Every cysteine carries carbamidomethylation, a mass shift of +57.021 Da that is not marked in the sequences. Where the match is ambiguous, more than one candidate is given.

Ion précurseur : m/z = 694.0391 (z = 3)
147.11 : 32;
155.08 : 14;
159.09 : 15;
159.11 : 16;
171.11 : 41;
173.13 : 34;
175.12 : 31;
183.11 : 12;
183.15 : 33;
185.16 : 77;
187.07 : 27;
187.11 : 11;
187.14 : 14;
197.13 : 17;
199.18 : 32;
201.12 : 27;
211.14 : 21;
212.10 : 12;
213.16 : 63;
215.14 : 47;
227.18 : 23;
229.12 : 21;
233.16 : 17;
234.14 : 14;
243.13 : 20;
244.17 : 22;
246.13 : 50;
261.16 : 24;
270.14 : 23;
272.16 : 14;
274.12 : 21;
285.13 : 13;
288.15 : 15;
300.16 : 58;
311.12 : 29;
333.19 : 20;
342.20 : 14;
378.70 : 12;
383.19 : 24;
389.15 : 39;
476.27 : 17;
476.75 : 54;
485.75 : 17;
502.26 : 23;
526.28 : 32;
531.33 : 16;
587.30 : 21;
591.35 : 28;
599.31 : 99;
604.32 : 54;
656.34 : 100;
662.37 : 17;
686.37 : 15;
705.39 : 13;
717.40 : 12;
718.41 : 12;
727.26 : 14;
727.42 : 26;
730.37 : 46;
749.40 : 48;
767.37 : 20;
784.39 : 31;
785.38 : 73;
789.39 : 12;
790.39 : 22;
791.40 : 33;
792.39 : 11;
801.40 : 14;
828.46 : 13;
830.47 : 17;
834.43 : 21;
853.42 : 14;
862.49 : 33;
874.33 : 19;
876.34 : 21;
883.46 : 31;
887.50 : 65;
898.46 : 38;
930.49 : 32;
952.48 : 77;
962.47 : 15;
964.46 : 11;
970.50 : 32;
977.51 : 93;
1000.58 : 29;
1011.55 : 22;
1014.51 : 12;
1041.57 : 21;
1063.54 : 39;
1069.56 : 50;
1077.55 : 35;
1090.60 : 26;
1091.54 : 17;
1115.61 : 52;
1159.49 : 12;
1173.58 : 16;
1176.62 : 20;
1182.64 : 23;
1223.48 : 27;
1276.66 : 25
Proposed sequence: NSDRTPLVSVLLEGPPNSGK
Certainty: very strong, 99%
Calculated mass: 2079.0960 Da | Error: -0.3 ppm | Intensity explained: 29% | Bonds covered: 10 of 19 | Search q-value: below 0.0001 | Precursor neutral mass: 2079.095 Da
Explained peaks:
656.34 y7
599.31 y6
952.48 b9-H2O
785.38 y8
300.16 int LEG
476.75 b9-H2O²⁺
1069.56 b10
898.46 y9
970.50 b9
526.28 b10-H2O²⁺
147.11 y1
883.46 b8
784.39 b7
502.26 y5
1182.64 b11
1011.55 y10
1041.57 a10
767.37 b7-NH3
485.75 b9²⁺
187.11 y2-NH3

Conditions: Biological source: Dicentrarchus labrax. Experimental condition: material: liver; time: 85 days of feeding. The proteins had been digested by trypsin. The experiment used Q Exactive as its mass spectrometer.